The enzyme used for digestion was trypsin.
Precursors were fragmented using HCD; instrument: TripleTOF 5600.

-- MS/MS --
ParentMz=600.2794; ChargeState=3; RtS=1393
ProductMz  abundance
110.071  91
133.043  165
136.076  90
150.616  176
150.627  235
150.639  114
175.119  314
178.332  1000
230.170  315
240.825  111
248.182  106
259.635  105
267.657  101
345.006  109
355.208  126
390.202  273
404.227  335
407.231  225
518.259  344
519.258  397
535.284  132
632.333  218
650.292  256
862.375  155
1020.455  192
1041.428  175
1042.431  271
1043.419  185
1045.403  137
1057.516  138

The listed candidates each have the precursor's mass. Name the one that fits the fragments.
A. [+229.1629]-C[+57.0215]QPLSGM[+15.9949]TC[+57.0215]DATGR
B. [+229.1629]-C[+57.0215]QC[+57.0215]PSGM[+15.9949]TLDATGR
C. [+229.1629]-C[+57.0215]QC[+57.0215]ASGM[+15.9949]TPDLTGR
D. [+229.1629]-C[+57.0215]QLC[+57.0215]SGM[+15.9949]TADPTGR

Answer: B, [+229.1629]-C[+57.0215]QC[+57.0215]PSGM[+15.9949]TLDATGR. Counting the matched b and y ions gives 5 for A, 7 for B, 3 for C and 3 for D.

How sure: 90%
Labelled peaks: 175.119 is y1, 404.227 is y4, 519.258 is y5, 632.333 is y6, 390.202 is b1, 518.259 is b2, 862.375 is b5, 650.292 is a3, 133.043 is Imm-C(cam), 230.170 is whole tag